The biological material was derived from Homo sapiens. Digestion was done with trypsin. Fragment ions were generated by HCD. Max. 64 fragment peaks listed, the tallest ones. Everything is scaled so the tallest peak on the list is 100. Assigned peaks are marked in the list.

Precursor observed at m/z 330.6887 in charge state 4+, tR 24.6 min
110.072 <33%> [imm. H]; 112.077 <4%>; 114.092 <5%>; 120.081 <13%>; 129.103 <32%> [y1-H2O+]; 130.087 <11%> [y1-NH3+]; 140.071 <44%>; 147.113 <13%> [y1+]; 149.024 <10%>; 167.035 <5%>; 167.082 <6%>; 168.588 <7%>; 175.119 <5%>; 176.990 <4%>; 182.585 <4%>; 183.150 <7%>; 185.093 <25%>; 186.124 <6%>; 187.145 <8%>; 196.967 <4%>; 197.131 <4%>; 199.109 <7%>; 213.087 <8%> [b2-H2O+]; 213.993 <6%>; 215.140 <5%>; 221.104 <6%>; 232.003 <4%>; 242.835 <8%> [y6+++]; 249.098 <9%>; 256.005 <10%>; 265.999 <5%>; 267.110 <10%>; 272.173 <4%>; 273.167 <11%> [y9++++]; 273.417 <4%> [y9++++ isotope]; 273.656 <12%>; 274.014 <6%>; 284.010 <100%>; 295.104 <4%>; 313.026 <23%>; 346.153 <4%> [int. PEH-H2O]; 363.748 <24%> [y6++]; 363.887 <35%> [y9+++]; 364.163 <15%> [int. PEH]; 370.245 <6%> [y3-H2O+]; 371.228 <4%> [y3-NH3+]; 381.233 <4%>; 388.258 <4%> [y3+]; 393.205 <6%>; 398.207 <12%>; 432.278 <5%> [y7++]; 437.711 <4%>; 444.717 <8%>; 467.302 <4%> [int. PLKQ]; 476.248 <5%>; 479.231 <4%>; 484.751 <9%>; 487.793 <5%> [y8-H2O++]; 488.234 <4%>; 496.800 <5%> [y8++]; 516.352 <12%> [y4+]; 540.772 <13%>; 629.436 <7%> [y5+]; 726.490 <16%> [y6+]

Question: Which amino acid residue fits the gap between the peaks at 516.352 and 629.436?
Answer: Subtraction gives 113.084, which matches the residue mass of leucine or isoleucine (L/I) (113.084).

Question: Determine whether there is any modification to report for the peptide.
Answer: None to report.

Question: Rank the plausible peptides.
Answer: ETPEHPLKQIK
Confidence: 0.99
Also possible: none